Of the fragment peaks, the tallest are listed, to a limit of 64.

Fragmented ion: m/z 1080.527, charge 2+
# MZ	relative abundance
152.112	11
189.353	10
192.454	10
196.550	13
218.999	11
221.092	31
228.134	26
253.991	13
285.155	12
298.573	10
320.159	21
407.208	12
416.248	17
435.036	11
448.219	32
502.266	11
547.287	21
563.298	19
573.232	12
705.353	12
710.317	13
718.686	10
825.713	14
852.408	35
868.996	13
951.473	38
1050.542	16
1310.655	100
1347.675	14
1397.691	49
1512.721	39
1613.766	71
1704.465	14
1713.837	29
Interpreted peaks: y3 407.208; y5 563.298; y8 852.408; y9 951.473; y10 1050.542; y12 1310.655; y13 1397.691; y14 1512.721; y15 1613.766; b2 221.092; b3 320.159; b4 448.219; b5 547.287; internal-VQ 228.134; internal-GVQ 285.155
Interpretation: YGVQVTDSPYVVASMGVMTR
Est. probability: 0.99
Molecular formula: C94H150N24O30S2
Calculated mass: 2159.0391 Da
Matched intensity: 68%
Bonds covered: 12 of 19
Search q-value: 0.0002
Protein match: phosphoenolpyruvate carboxykinase (GTP) (LOC115570473, A0A671VLK4)
Position in protein: 168-187
Protein's organism: Sparus aurata
Observed mass: 2159.039 Da

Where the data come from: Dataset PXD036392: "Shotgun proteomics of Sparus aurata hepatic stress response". Material from Sparus aurata was analysed. Sample conditions: material: liver; trial: hypoxia; time: 48 h. Digested with trypsin. The spectra were recorded on Q Exactive.